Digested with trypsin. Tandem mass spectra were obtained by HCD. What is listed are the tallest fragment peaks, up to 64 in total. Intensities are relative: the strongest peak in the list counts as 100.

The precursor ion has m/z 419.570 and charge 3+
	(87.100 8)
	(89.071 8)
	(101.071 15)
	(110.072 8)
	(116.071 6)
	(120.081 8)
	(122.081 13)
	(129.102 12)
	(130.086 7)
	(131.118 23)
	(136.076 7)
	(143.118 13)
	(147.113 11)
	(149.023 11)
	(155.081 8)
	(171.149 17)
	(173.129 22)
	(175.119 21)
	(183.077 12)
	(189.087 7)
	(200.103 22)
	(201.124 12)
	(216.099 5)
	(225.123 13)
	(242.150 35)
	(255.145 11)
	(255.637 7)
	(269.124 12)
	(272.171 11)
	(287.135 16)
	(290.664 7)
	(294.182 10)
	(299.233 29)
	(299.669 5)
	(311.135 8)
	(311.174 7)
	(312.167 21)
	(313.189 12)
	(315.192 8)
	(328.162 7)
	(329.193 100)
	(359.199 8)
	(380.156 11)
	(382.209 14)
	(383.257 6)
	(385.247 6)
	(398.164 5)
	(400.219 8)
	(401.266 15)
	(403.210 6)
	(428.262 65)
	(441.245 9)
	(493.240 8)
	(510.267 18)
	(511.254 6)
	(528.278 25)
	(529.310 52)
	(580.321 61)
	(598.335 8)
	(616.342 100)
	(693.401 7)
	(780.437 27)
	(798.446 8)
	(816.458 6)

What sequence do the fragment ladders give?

A precursor at m/z 419.570 with charge 3+ means a neutral mass of 1255.688 Da.

y ladder, starting at 19.018 for water plus a proton, read from the C-terminus:
y1 175.119: +156.101 = R
y2 272.171: +97.052 = P
y3 329.193: +57.022 = G
y4 428.262: +99.069 = V
y5 529.310: +101.048 = T
y6 616.342: +87.032 = S
y8 816.458: +200.116 = a gap, perhaps L/I + S, or T + V
The whole peptide (MH+) lies 440.24 above the last y ion, matching an open gap

b-ion series, N-terminus onward, starting at 1.007 (a proton):
b2 242.150: +241.143 = a gap, perhaps L/I + Q
b3 313.189: +71.039 = A
b4 441.245: +128.056 = Q
b5 528.278: +87.033 = S

From b 528.278, y 616.342 and the neutral mass: 113.08 = L/I

Result: [gap 241.143]AQSLSTVGPR, incomplete where a mass is shown. Each L may be isoleucine.

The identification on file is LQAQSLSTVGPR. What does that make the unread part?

241.143 Da is LQ, whose residues add up to 241.143.
Its calculated mass is 1255.688 Da, and the precursor gives 1255.688.

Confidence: almost certain, 99%
Peak annotations:
y3	329.193
y6	616.342
y4	428.262
y5	529.310
b2	242.150
b5	528.278
int. SL-CO	173.129
int. QA	200.103
y3-NH3	312.167
y1	175.119
b5-H2O	510.267
int. AQS	287.135
Imm-Q	101.071
b2-NH3	225.123
int. AQS-H2O	269.124
b3	313.189
int. SL	201.124
y2-NH3	255.145
y2	272.171
b4	441.245
y8-NH3^2	400.219
int. GP	155.081
y8-H2O	798.446
y6-H2O	598.335
int. ST	189.087
int. QAQ	328.162
b5-NH3	511.254
y8	816.458
y6-H2O^2	299.669
int. QS	216.099